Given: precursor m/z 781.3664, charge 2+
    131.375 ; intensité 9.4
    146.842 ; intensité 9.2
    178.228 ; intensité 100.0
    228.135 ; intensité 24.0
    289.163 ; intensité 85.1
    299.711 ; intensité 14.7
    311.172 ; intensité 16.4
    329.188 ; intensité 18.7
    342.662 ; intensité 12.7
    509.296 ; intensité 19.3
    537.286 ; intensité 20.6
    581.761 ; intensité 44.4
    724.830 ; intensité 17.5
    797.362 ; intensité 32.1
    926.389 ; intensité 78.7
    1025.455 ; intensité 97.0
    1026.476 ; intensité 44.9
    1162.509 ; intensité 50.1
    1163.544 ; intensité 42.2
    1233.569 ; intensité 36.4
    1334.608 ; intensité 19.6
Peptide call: INTAHVEYETDNR
Confidence: very strong, 99%
Modifications: none
Formula: C65H100N20O25
Theoretical neutral mass: 1560.7168 Da
Matched intensity: 64%
Bond coverage: 7 of 12
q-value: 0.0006
Neutral mass: 1560.718 Da
Stretches of unproven order: E7-D11, N12-R13
Fragment ions: 228.135 -> b2, 289.163 -> y2, 311.172 -> b3-H2O, 329.188 -> b3, 537.286 -> b5, 581.761 -> y9++, 724.830 -> y12++, 926.389 -> y7, 1025.455 -> y8, 1162.509 -> y9, 1233.569 -> y10, 1334.608 -> y11

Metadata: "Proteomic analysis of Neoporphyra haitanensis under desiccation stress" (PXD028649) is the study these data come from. The analysed material came from Pyropia haitanensis. Proteolytic enzyme: trypsin. Peptides were fragmented with HCD and the spectra were recorded on Orbitrap Fusion Lumos.